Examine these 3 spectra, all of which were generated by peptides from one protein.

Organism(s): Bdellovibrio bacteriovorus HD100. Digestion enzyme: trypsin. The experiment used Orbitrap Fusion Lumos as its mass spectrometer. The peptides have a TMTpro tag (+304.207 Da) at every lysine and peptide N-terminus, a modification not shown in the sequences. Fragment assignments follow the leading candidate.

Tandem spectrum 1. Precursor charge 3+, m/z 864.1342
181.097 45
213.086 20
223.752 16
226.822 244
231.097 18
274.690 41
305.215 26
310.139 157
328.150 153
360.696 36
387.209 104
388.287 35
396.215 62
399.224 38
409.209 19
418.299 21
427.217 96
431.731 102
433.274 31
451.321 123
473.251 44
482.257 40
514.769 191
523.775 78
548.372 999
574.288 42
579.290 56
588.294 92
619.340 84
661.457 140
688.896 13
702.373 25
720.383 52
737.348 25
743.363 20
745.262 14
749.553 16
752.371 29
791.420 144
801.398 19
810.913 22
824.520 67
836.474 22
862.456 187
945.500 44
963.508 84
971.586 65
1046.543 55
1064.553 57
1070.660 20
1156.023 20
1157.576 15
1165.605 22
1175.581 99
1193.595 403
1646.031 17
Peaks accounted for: 451.321 y1+ +K | 548.372 y2+ +P | 274.690 y2++ | 661.457 y3+ +L | 824.520 y4+ +Y | 971.586 y5+ +F | 1070.660 y6+ +V | 433.274 b1+ +Q | 619.340 b3+ +AD | 720.383 b4+ +T | 791.420 b5+ +A | 862.456 b6+ +A | 963.508 b7+ +T | 1064.553 b8+ +T | 1193.595 b9+ +E | 702.373 b4-H2O+ | 945.500 b7-H2O+ | 1046.543 b8-H2O+ | 1175.581 b9-H2O+ | 1165.605 a9+ | 213.086 int TE-H2O | 231.097 int TE | 310.139 int TEP-H2O | 328.150 int TEP | 427.217 int PTEV | 574.288 int PTEVF | 737.348 int PTEVFY | 305.215 intact tag
Top candidate: QADTAATTEPTEVFYLPK, 0.99

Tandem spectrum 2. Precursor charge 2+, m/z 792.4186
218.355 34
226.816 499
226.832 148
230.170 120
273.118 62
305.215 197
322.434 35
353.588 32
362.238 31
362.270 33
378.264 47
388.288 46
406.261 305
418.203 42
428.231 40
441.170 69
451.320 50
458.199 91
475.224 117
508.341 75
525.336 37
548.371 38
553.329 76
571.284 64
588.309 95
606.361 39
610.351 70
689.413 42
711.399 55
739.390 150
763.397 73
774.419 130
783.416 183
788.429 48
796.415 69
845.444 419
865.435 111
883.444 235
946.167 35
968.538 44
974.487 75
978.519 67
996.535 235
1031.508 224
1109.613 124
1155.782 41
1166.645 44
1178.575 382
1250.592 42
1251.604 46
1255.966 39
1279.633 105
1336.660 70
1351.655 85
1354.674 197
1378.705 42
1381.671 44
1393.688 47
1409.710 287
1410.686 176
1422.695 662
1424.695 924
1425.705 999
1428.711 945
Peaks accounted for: 418.203 y3+ +QDR | 475.224 y4+ +G | 588.309 y5+ +L | 788.429 y7+ +SL | 845.444 y8+ +G | 974.487 y9+ +E | 1031.508 y10+ +G | 1178.575 y11+ +F | 406.261 b1+ +T | 553.329 b2+ +F | 610.351 b3+ +G | 739.390 b4+ +E | 796.415 b5+ +G | 883.444 b6+ +S | 996.535 b7+ +L | 1109.613 b8+ +L | 1166.645 b9+ +G | 1409.710 b11+ +QD | 273.118 y2-NH3+ | 458.199 y4-NH3+ | 571.284 y5-NH3+ | 865.435 b6-H2O+ | 978.519 b7-H2O+ | 378.264 a1+ | 525.336 a2+ | 711.399 a4+ | 968.538 a7+ | 783.416 parent-H2O++ | 305.215 intact tag
Top candidate: TFGEGSLLGQDR, 0.99

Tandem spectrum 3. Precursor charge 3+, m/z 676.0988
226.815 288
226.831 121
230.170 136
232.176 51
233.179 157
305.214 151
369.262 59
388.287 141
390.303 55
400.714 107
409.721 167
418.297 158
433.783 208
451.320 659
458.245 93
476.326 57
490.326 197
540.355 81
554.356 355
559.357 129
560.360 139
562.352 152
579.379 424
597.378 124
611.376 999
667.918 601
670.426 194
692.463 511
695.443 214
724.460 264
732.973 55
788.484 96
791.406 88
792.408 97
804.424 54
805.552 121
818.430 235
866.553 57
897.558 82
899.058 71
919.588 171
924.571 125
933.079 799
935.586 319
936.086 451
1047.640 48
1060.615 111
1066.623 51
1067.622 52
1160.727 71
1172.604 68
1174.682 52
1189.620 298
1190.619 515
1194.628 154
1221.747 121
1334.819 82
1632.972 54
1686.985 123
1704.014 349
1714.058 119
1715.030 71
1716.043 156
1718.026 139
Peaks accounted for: 451.320 y1+ +K | 579.379 y2+ +Q | 692.463 y3+ +L | 805.552 y4+ +I | 919.588 y5+ +N | 1047.640 y6+ +Q | 1160.727 y7+ +L | 369.262 b1++ +K | 866.553 b2+ +E | 433.783 b2++ | 490.326 b3++ +L | 554.356 b4++ +Q | 1221.747 b5+ +N | 611.376 b5++ | 1334.819 b6+ +I | 667.918 b6++ | 724.460 b7++ +L | 788.484 b8++ +Q | 562.352 y2-NH3+ | 670.426 parent-NH3+++ | 305.214 intact tag
Top candidate: KELQNILQK, 0.99

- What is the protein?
  Transcription regulator containing cAMP-binding domain (Bd2591, Q6MK23).

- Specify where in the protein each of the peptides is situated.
  TFGEGSLLGQDR (78-89), QADTAATTEPTEVFYLPK (90-107), KELQNILQK (108-116).

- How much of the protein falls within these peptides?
  18% of the sequence (39 out of 214 residues).